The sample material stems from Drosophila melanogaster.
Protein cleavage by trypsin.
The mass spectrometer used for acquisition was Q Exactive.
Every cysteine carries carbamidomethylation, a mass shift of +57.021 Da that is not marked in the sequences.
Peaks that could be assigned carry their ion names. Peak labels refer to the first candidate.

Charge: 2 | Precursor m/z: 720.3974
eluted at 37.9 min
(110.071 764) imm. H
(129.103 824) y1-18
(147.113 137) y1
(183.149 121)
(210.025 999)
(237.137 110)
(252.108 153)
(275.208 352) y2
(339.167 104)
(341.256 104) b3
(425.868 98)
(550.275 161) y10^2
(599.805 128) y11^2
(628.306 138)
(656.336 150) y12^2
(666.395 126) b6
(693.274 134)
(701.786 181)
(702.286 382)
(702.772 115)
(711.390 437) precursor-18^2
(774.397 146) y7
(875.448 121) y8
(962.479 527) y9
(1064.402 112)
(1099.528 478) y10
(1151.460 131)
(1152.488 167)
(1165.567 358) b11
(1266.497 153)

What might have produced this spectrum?
KIVHSTPATDDKK
Confidence: confident, 99%
Not ruled out: -

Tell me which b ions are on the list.
b3, b6 and b11.

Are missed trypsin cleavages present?
Count: 2. Location: after K1 and K12.

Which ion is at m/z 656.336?
You are looking at y12^2 at m/z 656.336, which corresponds to the last 12 residues (IVHSTPATDDKK), charge 2+.